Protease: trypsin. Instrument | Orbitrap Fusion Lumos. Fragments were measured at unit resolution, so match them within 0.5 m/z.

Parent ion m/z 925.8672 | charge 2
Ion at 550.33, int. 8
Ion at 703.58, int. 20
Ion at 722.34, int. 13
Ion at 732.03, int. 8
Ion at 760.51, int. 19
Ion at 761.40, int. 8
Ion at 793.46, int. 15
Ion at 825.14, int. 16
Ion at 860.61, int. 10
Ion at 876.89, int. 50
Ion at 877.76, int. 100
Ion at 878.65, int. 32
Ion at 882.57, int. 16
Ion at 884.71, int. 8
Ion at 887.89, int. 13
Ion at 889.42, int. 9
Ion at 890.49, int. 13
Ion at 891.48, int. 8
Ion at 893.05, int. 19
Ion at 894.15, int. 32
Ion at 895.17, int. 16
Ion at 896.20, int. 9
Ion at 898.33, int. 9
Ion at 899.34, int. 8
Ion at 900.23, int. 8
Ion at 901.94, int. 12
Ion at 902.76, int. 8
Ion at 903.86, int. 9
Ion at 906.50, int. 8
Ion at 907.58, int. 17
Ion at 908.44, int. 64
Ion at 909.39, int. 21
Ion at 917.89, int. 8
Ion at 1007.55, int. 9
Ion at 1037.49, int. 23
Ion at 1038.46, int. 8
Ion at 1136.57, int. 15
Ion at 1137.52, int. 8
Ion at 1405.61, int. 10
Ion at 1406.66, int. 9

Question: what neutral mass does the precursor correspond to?
1849.720 Da, obtained as 2 × (m/z − 1.00728).

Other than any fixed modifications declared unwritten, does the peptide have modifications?
Yes, record carbamidomethylation on C15.

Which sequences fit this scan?
MAEGGPGDVEDAGDC(cam)SGAR
How sure: firm

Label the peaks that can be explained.
550.33 = y(5), 703.58 = y(14)^2, 722.34 = y(7), 732.03 = y(15)^2, 760.51 = y(16)^2, 793.46 = y(8), 825.14 = y(17)^2, 860.61 = y(18)^2, 890.49 = y(9)-H2O, 908.44 = y(9), 909.39 = y(9) isotope, 1037.49 = y(10), 1038.46 = y(10) isotope, 1136.57 = y(11), 1137.52 = y(11) isotope, 1405.61 = y(14), 1406.66 = y(14) isotope

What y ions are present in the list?
y5, y7, y8, y9, y10, y11, y14, y15, y16, y17 and y18.